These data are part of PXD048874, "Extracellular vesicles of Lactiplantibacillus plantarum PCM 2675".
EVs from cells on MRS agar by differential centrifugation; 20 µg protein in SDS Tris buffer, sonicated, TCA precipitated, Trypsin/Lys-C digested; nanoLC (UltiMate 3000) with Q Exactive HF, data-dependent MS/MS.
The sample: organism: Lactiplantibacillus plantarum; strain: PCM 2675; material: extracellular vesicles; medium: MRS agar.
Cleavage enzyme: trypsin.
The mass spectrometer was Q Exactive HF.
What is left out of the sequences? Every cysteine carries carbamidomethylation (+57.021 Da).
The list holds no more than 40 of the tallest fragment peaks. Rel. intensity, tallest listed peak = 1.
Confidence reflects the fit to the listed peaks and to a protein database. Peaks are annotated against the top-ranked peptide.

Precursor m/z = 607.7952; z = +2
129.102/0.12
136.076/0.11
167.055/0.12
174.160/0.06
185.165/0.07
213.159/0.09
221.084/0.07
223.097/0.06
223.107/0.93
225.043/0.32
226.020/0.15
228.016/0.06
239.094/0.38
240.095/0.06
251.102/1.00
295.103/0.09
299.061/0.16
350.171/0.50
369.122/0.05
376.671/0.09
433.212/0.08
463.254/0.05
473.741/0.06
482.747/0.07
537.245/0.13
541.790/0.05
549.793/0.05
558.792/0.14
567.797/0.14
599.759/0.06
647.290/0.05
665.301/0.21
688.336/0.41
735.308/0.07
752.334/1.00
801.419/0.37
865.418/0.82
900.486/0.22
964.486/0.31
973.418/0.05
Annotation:
136.076: Imm-Y
185.165: int VL-CO
213.159: int VL
223.107: a2+
251.102: b2+
350.171: b3+
376.671: y6++
433.212: y7++
463.254: b4+
473.741: y8-H2O++
482.747: y8++
537.245: y4+
647.290: y5-H2O+
665.301: y5+
688.336: y6-CH4SO+
735.308: y6-NH3+
752.334: y6+
801.419: y7-CH4SO+
865.418: y7+
900.486: y8-CH4SO+
964.486: y8+
Candidate peptides:
#1 SYVLSQM(+15.99)QSR - very strong
Modified residues: oxidation on M7
Theoretical neutral mass: 1213.5761 Da
Mass error: -0.2 ppm
Intensity explained: 75%
Bond coverage: 5 of 9
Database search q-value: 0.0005
Order not shown by the fragments: S1-Y2, M7-R10